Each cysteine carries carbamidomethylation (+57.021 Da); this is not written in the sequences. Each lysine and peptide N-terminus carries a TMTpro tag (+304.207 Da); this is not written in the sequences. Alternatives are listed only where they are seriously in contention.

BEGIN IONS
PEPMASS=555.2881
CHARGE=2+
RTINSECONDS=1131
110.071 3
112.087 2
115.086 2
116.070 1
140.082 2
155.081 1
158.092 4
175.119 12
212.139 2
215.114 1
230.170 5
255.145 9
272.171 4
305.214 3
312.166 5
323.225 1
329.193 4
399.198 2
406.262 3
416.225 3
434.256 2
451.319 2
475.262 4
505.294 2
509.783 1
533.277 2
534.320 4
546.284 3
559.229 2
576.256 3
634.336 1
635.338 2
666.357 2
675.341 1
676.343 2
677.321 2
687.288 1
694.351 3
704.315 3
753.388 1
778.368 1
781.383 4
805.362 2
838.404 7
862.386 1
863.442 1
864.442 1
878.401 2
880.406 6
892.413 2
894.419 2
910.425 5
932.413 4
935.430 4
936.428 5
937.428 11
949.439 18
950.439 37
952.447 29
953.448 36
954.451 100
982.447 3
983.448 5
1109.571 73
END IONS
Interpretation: TQCSGPR
Chance of being right: 99%
Calculated mass: 1108.5620 Da; Precursor error: -0.3 ppm; Bond coverage: 6 of 6; Source protein: Dipeptidyl peptidase 9 (Dpp9, Q8BVG4); Observed mass: 1108.562 Da
Labelled peaks:
- 175.119: y(1)
- 272.171: y(2)
- 329.193: y(3)
- 416.225: y(4)
- 576.256: y(5)
- 704.315: y(6)
- 406.262: b(1)
- 534.320: b(2)
- 694.351: b(3)
- 781.383: b(4)
- 838.404: b(5)
- 158.092: y(1)-NH3
- 255.145: y(2)-NH3
- 312.166: y(3)-NH3
- 399.198: y(4)-NH3
- 559.229: y(5)-NH3
- 687.288: y(6)-NH3
- 676.343: b(3)-H2O
- 677.321: b(3)-NH3
- 666.357: a(3)
- 753.388: a(4)
- 546.284: precursor-H2O 2+
- 1109.571: precursor
- 112.087: imm R-NH3
- 305.214: tag ion

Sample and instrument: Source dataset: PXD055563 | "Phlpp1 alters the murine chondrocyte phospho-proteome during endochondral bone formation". The sample was obtained from Mus musculus. Digestion of the proteins employed trypsin. The instrument in this experiment was Orbitrap Fusion Lumos.